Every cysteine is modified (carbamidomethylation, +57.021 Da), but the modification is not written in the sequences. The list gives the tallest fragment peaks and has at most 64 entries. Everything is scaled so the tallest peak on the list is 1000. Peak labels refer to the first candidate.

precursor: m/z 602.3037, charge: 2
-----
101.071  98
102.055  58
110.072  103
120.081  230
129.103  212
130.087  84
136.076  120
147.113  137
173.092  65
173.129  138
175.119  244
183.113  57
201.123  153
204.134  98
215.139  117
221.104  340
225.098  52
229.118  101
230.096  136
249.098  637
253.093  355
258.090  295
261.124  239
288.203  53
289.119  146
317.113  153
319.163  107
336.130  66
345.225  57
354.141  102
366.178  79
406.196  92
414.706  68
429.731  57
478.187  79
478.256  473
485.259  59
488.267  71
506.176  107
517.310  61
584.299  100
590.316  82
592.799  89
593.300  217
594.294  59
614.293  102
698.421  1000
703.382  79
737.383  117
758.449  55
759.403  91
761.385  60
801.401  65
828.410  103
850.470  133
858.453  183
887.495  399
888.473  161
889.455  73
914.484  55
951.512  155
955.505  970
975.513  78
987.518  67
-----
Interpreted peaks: imm(H) at 110.072 | imm(F) at 120.081 | y1-H2O at 129.103 | y1-NH3 at 130.087 | y1 at 147.113 | y2 at 204.134 | a2 at 225.098 | b2 at 253.093 | y3 at 319.163 | b3-H2O at 336.130 | b3 at 354.141 | y4 at 406.196 | y6 at 590.316 | parent-H2O^2+ at 593.300 | b5 at 614.293 | y7 at 737.383 | y8 at 850.470 | y9 at 951.512
Peptide call: DHTLFALSDGK [secure]
PTMs: none; Calculated monoisotopic mass: 1202.5932 Da; Backbone bonds with an ion: 8 of 10; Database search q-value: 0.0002; Species: Vibrio cholerae; Residues whose order the peaks leave open: D1-H2, A6-L7

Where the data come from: Sample origin: Vibrio cholerae O1 biovar El Tor str. N16961. Conditions of this sample: strain: N16961; material: membrane fraction; fraction: gel band 10. Cleavage enzyme: trypsin. Recorded on Orbitrap Fusion Lumos.